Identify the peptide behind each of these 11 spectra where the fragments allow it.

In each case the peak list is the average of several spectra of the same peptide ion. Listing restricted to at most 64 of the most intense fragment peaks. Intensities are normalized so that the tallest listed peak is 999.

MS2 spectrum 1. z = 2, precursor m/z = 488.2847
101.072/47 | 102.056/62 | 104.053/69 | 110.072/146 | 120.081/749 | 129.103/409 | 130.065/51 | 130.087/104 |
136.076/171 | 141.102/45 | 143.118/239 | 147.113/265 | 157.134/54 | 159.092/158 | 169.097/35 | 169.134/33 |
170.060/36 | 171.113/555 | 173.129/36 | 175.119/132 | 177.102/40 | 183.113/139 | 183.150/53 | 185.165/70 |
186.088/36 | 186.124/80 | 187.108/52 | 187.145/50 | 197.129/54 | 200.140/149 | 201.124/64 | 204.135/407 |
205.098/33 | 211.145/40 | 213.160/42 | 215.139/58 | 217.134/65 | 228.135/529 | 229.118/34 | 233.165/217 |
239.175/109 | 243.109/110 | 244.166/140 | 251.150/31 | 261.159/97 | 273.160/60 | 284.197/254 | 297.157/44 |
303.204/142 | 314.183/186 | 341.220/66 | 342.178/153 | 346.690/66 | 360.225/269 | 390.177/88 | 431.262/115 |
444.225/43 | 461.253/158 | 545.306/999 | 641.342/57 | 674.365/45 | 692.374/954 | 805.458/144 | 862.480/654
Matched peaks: Imm-F 120.081; y1-H2O 129.103; y1-NH3 130.087; a2 143.118; y1 147.113; b2 171.113; internal-FG-CO 177.102; internal-GGA 186.088; y2-H2O 186.124; y2-NH3 187.108; y2 204.135; internal-FG 205.098; internal-AGV 228.135; internal-LF-CO 233.165; internal-GGAG 243.109; internal-LF 261.159; b3 284.197; y3 303.204; y8(2+) 346.690; y4 360.225; b4 431.262; b6 545.306; y8 692.374; y9 805.458; y10 862.480
First choice: [Methyl]-VGLFGGAGVGK
Assignment confidence: 99%
Elemental formula: C45H74N12O12 | Intensity explained: 71% | Cleavages seen: 9 of 10 | Species: Escherichia coli

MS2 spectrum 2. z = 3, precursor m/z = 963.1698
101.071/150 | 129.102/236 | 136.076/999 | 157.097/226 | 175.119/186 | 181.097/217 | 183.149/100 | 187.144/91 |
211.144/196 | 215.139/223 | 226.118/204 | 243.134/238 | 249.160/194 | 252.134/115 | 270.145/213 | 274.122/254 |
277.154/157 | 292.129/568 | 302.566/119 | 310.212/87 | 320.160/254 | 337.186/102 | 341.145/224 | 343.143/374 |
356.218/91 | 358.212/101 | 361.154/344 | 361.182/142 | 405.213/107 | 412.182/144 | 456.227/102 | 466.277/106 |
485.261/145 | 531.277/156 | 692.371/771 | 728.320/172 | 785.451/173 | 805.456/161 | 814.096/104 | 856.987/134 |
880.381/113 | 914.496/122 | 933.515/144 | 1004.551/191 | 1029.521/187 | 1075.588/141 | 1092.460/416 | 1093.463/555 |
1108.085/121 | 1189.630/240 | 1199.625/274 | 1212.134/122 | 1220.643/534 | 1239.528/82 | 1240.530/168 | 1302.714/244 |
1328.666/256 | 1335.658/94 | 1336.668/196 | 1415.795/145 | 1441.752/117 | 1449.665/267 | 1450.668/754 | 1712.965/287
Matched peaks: Imm-Q 101.071; a1 129.102; Imm-Y 136.076; b1 157.097; b2 320.160; internal-PQD 341.145; internal-PQDA 412.182; y3 466.277; y5 692.371; y6 805.456; y22(3+) 814.096; y15(2+) 856.987; y7 933.515; y8 1004.551; y9 1075.588; y20(2+) 1108.085; y10 1189.630; y22-NH3(2+) 1212.134; y22(2+) 1220.643; y11 1302.714; y12 1415.795; y15 1712.965
First choice: [Carbamyl]-LYQPQDATTNPSLILNAAQIPEYRK
Assignment confidence: 99%
Elemental formula: C128H203N35O41 | Intensity explained: 39% | Cleavages seen: 14 of 24 | Species: Escherichia coli

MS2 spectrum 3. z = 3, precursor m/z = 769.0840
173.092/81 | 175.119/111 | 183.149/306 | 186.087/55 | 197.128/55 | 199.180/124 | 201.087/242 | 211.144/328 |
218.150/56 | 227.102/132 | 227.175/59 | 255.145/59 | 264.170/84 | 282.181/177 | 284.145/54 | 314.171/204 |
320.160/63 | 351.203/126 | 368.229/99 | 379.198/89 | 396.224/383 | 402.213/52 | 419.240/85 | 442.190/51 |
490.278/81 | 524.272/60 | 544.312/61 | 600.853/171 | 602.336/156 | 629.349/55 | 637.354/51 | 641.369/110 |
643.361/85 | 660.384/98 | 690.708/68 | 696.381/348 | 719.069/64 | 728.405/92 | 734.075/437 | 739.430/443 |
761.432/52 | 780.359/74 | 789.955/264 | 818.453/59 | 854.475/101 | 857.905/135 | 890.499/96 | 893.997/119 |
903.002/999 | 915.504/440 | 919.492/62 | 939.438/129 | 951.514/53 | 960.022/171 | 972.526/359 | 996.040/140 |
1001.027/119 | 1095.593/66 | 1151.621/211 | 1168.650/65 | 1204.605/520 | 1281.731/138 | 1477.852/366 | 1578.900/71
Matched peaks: y1 175.119; a2 183.149; b2 211.144; b3-H2O 264.170; b3 282.181; a4 368.229; b4-NH3 379.198; b4 396.224; y3-NH3 402.213; y3 419.240; internal-NPET 442.190; y4 490.278; internal-PETPV 524.272; internal-PETPVI 637.354; y6-NH3 643.361; y6 660.384; y7 761.432; y8 818.453; y9 915.504; b9 919.492; y10 972.526
First choice: LPANPETPVIM[Carbamidomethyl]IGPGTGIAPFR
Assignment confidence: 98%
Elemental formula: C105H169N27O29S | Intensity explained: 30% | Cleavages seen: 12 of 21 | Species: Escherichia coli

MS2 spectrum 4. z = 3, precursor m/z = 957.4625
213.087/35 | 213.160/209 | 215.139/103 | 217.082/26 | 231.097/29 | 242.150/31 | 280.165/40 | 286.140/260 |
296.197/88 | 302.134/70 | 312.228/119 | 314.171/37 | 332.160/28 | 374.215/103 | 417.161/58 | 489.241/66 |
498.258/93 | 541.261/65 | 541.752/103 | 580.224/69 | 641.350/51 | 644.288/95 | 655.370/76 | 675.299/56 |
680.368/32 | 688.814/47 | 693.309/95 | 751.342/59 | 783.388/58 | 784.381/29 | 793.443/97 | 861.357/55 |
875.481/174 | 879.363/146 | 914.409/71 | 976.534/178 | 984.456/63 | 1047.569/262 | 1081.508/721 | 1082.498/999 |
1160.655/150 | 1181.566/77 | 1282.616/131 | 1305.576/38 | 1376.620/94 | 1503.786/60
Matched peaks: internal-TE-H2O 213.087; internal-VI 213.160; internal-IT 215.139; internal-TE 231.097; y2-NH3 286.140; b3 302.134; internal-PAY 332.160; y3 374.215; b4 417.161; y4 489.241; internal-PVTEA 498.258; y9(2+) 541.752; b5 580.224; b6-H2O 675.299; b6 693.309; y6 751.342; y14(2+) 783.388; b8-H2O 861.357; b8 879.363; y7 914.409; y9 1082.498; y10 1181.566; y11 1282.616; b12 1305.576; b13 1376.620
First choice: TAEDYLGEPVTEAVITVPAYF[Deamidated]NDAQR
Assignment confidence: 98%
Elemental formula: C128H192N30O45 | Intensity explained: 56% | Cleavages seen: 14 of 25 | Species: Escherichia coli

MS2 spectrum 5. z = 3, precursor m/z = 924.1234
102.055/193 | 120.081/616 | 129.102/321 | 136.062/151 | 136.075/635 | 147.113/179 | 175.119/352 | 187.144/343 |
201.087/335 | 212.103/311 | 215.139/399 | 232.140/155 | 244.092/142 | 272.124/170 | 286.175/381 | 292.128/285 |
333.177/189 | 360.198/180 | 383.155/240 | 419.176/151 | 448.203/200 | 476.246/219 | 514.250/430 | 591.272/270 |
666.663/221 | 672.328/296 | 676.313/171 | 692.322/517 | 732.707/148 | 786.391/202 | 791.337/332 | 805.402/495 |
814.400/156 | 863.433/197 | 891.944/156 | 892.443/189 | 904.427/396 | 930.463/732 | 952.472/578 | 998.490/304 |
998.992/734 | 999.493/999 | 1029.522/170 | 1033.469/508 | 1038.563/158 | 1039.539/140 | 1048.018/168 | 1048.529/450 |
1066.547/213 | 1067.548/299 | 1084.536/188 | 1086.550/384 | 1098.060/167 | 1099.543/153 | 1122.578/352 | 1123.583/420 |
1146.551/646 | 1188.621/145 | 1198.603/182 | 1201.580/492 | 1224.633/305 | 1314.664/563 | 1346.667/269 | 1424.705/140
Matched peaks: Imm-E 102.055; Imm-F 120.081; y1-H2O 129.102; Imm-Y 136.075; y1 147.113; a2 187.144; b2 215.139; internal-VDG 272.124; b3 286.175; y3 333.177; y4 448.203; y6 676.313; y7 791.337; y8 904.427; y9 1033.469; b11 1048.529; y10 1146.551; y12 1346.667; b14 1424.705
First choice: TIAVYDLGGGTF[Deamidated]DISIIEIDEVDGEK
Assignment confidence: 90%
Elemental formula: C123H192N26O46 | Intensity explained: 32% | Cleavages seen: 12 of 25 | Species: Escherichia coli

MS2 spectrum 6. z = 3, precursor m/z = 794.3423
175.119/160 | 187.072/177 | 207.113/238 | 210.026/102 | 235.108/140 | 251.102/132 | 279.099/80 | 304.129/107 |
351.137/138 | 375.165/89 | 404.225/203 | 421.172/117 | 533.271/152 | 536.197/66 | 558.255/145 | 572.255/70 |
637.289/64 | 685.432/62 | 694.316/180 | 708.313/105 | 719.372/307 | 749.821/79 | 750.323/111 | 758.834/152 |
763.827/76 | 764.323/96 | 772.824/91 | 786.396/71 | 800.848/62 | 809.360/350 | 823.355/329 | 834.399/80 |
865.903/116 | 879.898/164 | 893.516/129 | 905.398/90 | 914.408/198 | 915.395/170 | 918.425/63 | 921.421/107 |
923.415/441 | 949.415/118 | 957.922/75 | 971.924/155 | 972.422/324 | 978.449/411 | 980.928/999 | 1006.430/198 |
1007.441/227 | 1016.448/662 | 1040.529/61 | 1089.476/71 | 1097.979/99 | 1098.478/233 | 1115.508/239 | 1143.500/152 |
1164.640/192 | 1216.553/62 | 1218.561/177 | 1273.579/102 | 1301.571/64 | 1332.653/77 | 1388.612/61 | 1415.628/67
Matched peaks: y1 175.119; b2 187.072; internal-YA-CO 207.113; internal-YA 235.108; internal-DY-CO 251.102; internal-DY 279.099; y4 404.225; b4 421.172; y5 533.271; b5 536.197; y11(2+) 558.255; y13(2+) 637.289; y14(2+) 694.316; y7 719.372; y15-NH3(2+) 750.323; y15(2+) 758.834; y16-NH3(2+) 800.848; y16(2+) 809.360; y8 834.399; y17(2+) 865.903; y18-H2O(2+) 914.408; y9 921.421; y18(2+) 923.415; y19-H2O(2+) 971.924; y19-NH3(2+) 972.422; y10 978.449; y19(2+) 980.928; y20-H2O(2+) 1007.441; y20(2+) 1016.448; y21(2+) 1097.979; y11-NH3 1098.478; y11 1115.508; y12 1216.553; y13 1273.579
First choice: ADYADS[Formyl]LTENGTHGSDSVESAAR
Assignment confidence: 85%
Also possible: ADYADSLT[Formyl]ENGTHGSDSVESAAR, 10%
These differ only in where the modification sits.
Elemental formula: C95H145N29O43 | Intensity explained: 69% | Cleavages seen: 18 of 22 | Species: Escherichia coli

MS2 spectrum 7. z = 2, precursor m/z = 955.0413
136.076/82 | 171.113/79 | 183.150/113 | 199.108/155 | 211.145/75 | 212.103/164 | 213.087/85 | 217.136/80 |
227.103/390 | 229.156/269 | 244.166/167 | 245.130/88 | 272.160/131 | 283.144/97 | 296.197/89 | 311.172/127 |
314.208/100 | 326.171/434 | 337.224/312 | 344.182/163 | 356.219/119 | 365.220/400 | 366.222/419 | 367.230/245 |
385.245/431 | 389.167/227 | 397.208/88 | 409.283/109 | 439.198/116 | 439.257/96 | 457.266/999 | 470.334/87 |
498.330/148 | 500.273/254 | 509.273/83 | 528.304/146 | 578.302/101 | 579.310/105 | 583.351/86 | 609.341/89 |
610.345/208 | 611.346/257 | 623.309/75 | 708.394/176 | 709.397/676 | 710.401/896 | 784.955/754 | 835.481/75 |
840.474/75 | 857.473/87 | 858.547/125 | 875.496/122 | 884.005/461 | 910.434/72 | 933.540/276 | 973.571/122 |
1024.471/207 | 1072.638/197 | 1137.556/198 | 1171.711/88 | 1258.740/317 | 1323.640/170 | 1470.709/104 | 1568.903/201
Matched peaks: y14(2+) 784.955; y15(2+) 835.481; y7 858.547; y16-NH3(2+) 875.496; y16(2+) 884.005; y8 973.571; y9 1072.638; y10 1171.711; y11 1258.740; y14 1568.903
First choice: [Carbamyl]-VPTPNVSVVDLTVRLEK
Assignment confidence: 99%
Elemental formula: C84H145N23O27 | Intensity explained: 18% | Cleavages seen: 8 of 16 | Species: Escherichia coli

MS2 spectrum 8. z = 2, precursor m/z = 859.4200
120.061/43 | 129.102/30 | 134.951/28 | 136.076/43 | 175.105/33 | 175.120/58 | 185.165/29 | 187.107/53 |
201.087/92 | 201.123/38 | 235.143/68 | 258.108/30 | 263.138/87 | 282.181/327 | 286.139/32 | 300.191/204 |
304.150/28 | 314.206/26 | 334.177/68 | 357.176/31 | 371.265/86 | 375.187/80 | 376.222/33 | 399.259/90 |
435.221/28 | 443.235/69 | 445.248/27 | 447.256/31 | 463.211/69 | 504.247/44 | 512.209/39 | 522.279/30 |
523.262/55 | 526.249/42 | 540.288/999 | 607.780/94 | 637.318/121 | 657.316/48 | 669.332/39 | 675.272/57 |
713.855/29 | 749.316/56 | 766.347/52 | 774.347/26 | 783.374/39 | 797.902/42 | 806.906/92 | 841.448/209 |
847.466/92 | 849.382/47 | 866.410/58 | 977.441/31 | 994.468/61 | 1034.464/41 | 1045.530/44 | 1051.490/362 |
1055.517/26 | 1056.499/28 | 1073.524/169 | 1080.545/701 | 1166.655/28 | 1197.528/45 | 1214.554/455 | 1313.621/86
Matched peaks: Imm-Y 136.076; y1 175.120; b2 187.107; b3-H2O 282.181; b3 300.191; a4 371.265; internal-LVY 376.222; b4 399.259; y4 443.235; y5-NH3 523.262; y5 540.288; y6 669.332; y7 783.374
First choice: VSLVYGQM[Carbamidomethyl]NEPPGNR
Assignment confidence: 99%
Elemental formula: C73H116N22O24S | Intensity explained: 34% | Cleavages seen: 8 of 14 | Species: Escherichia coli

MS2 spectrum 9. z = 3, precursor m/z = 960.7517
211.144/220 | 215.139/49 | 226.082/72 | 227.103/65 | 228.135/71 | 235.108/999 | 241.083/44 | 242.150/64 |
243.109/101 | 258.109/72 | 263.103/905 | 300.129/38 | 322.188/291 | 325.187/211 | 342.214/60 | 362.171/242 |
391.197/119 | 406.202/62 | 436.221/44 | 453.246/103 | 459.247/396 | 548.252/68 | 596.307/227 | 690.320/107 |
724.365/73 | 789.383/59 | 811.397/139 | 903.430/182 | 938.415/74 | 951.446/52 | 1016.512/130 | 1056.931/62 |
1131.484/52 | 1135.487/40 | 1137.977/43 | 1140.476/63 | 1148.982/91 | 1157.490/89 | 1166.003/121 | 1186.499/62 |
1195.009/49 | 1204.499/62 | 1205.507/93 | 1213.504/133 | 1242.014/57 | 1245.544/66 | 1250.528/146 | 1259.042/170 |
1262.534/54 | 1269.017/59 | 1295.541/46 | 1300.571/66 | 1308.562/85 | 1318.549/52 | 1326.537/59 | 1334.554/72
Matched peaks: internal-PL 211.144; internal-EP 227.103; internal-LN 228.135; a2 235.108; internal-NQ 243.109; internal-QE 258.109; b2 263.103; internal-NQG 300.129; y2 322.188; internal-PLN 325.187; b3 362.171; y6(2+) 406.202; internal-PLNQ 453.246; y3 459.247; b4 548.252; y4 596.307; y5 724.365; y6 811.397; y9-H2O 1245.544; y21-H2O(2+) 1300.571
First choice: DFVWCQEEPLNQGAWYCSQHHFR
Assignment confidence: 90%
Elemental formula: C130H174N36O36S2 | Intensity explained: 61% | Cleavages seen: 8 of 22 | Species: Escherichia coli

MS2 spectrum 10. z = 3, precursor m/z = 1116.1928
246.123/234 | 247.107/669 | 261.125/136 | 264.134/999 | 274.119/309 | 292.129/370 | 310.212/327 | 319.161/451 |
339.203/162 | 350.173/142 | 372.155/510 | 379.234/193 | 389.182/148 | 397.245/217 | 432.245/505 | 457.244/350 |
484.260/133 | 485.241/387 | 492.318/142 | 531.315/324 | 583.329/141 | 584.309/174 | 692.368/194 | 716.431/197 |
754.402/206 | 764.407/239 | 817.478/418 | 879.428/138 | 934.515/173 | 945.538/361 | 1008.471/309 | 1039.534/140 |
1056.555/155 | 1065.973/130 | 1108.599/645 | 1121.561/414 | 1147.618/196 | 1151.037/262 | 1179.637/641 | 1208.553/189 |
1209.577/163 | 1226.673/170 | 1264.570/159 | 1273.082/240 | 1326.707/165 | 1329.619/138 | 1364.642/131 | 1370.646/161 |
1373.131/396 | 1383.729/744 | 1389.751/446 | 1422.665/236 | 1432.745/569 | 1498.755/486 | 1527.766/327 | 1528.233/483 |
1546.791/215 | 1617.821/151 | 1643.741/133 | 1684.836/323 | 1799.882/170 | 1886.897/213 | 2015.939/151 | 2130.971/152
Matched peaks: a2 264.134; b2-H2O 274.119; b2 292.129; internal-PIV 310.212; y3 319.161; b3-NH3 372.155; b3 389.182; internal-PIVS 397.245; y4 432.245; b4-H2O 484.260; b4-NH3 485.241; y5 531.315; b5-H2O 583.329; b5-NH3 584.309; y22-H2O(2+) 1264.570; y27(2+) 1528.233; b15-H2O 1643.741
First choice: QYPIVSIEDGLDESDWDGFAYQTK[Carboxymethyl]VLGDK
Assignment confidence: 60%

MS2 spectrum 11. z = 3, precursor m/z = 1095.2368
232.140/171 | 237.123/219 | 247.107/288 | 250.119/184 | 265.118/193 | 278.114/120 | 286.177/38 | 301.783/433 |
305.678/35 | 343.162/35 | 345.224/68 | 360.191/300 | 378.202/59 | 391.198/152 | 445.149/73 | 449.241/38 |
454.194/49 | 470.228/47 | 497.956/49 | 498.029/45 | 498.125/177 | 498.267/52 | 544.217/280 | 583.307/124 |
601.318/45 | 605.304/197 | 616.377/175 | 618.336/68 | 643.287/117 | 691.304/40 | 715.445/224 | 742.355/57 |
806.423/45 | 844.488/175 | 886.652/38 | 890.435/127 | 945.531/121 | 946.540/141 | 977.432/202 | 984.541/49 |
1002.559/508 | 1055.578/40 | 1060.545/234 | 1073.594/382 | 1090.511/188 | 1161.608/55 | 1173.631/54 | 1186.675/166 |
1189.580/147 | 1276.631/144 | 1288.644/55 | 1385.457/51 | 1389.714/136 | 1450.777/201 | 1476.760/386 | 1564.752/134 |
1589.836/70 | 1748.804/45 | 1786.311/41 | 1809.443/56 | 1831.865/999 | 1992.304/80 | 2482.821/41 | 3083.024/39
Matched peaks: y2 232.140; internal-TLA 286.177; internal-DNI 343.162; y3 345.224; internal-YTL-H2O 360.191; internal-YTL 378.202; internal-NIY 391.198; internal-YTLA 449.241; y6 616.377; y7 715.445; y8 844.488; y9 945.531; y9 13C 946.540; y10-H2O 984.541; y10 1002.559; y11-H2O 1055.578; y11 1073.594; y12 1186.675; y14 1450.777
First choice: [Formyl]-DEGRDVLLFVDNIYRYTLAGTEVSALLGR
Assignment confidence: 85%
Also possible: DEGRDVLLFVDNIYRYT[Formyl]LAGTEVSALLGR, 5%
These differ only in where the modification sits.
Elemental formula: C146H231N39O47 | Intensity explained: 33% | Cleavages seen: 10 of 28 | Species: Escherichia coli

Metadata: Source species: Escherichia coli. Precursors were fragmented using HCD.